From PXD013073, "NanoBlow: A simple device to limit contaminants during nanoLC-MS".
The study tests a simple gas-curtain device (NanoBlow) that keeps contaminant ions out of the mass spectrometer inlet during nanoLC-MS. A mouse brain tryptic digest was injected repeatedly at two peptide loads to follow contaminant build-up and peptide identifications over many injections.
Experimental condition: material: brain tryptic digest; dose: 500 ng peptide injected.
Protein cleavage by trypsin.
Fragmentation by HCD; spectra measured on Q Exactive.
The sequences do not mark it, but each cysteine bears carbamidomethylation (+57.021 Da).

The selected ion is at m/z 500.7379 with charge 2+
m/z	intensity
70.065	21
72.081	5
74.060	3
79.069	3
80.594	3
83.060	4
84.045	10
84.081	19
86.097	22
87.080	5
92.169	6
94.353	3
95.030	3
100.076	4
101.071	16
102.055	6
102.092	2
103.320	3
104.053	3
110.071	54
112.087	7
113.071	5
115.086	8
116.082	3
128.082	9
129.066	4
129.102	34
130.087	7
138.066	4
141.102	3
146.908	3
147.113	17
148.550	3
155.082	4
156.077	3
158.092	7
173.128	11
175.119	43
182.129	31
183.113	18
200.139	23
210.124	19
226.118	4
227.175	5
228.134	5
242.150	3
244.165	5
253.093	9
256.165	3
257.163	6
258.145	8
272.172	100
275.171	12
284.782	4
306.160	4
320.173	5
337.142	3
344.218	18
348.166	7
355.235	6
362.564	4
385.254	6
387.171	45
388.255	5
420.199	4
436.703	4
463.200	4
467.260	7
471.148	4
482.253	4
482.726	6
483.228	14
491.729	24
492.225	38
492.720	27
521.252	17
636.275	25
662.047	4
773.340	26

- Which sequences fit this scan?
  1) QVHDTNMR, high

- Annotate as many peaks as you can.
  72.081 imm. V
74.060 imm. T
84.045 imm. Q-NH3
101.071 a1
104.053 imm. M
110.071 imm. H
112.087 imm. R-NH3
158.092 y1-NH3
175.119 y1
200.139 a2
210.124 b2-H2O
228.134 b2
306.160 y2
348.166 b6^2+
387.171 y6^2+
420.199 y3
436.703 y7^2+
463.200 b4-NH3
491.729 parent-H2O^2+
492.225 parent-NH3^2+
521.252 y4
636.275 y5
773.340 y6

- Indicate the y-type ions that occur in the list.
  y1, y2, y3, y4, y5, y6 and y7.

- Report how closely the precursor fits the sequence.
  Using the theoretical m/z of 500.7351, one obtains an error of +5.6 ppm.

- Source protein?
  Synaptic vesicle glycoprotein 2A (Sv2a, Q9JIS5), residues 376 to 383 (shared; other genes: 1).

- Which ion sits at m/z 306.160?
  m/z 306.160 represents y2, namely the last 2 residues (MR), charge 1+.